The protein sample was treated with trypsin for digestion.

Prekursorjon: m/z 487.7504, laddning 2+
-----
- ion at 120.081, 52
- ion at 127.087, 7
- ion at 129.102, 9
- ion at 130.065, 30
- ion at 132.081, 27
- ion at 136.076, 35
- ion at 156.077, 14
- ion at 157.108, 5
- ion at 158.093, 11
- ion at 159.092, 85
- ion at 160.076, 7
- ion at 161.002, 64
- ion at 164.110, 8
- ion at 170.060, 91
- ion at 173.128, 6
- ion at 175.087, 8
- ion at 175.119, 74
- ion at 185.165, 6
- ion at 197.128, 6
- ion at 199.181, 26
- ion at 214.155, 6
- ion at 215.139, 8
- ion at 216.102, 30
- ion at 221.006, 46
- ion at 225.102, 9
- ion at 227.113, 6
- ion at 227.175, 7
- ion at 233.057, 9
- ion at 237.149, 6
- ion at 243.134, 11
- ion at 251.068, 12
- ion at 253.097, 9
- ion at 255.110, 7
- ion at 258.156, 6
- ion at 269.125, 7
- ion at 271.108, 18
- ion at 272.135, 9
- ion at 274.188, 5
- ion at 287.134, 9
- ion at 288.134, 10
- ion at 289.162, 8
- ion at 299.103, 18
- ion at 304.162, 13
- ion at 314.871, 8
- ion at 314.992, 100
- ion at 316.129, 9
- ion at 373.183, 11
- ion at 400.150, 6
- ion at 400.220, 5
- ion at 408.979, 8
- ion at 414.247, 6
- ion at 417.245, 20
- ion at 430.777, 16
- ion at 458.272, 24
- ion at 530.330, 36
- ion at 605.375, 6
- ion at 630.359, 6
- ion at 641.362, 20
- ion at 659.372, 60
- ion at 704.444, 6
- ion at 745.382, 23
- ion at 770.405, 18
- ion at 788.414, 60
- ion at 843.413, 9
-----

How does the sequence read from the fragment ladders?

In neutral form, the 2+ precursor at m/z 487.7504 has a mass of 973.486 Da.

Here is the y series, read from the C-terminus and starting from water plus a proton (19.018):
y1 175.119: +156.101 = R
y2 304.162: +129.043 = E
y3 417.245: +113.083 = L/I
y4 530.330: +113.085 = L/I
y5 659.372: +129.042 = E
y6 788.414: +129.042 = E
From the last y ion up to MH+: 186.08 = W

Peptide: WEELLER | calculated mass: 973.487 Da. The ladders do not distinguish L from I.

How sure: very strong
Fragment ions: 175.119 [y1], 304.162 [y2], 417.245 [y3], 530.330 [y4], 659.372 [y5], 788.414 [y6], 316.129 [b2], 157.108 [y1-H2O], 158.093 [y1-NH3], 287.134 [y2-NH3], 400.220 [y3-NH3], 641.362 [y5-H2O], 770.405 [y6-H2O], 288.134 [a2], 159.092 [W immonium]